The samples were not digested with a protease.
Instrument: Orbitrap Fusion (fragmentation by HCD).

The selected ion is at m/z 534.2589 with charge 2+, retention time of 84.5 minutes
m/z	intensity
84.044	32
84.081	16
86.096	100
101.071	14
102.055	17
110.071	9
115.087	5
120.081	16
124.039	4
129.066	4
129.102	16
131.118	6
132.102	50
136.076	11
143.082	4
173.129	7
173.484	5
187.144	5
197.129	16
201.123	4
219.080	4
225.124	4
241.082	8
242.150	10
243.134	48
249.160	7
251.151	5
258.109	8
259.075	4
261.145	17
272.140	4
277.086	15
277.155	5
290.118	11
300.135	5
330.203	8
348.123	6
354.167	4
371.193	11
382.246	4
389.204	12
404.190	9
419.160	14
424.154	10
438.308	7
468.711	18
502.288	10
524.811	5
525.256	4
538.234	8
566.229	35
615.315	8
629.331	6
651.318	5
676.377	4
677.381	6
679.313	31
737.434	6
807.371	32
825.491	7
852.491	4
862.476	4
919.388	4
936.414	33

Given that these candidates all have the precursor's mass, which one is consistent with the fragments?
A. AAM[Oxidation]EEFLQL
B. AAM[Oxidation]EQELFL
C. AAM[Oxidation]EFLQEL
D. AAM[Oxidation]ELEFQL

Option C.

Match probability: 99%
Annotation:
ion	m/z
imm E-H2O	84.044
imm L/I	86.096
imm Q	101.071
imm E	102.055
a2	115.087
imm F	120.081
y1	132.102
b2	143.082
internal AM[Oxidation]	219.080
internal LQ	242.150
y2-H2O	243.134
internal QE	258.109
internal M[Oxidation]E-H2O	259.075
y2	261.145
internal M[Oxidation]E	277.086
b3	290.118
internal AM[Oxidation]E	348.123
y3-H2O	371.193
y3	389.204
b4	419.160
internal M[Oxidation]EF	424.154
y4	502.288
parent-H2O^2	525.256
a5	538.234
b5	566.229
b6-CH4SO	615.315
a6	651.318
b6	679.313
b7	807.371
b8-NH3	919.388
b8	936.414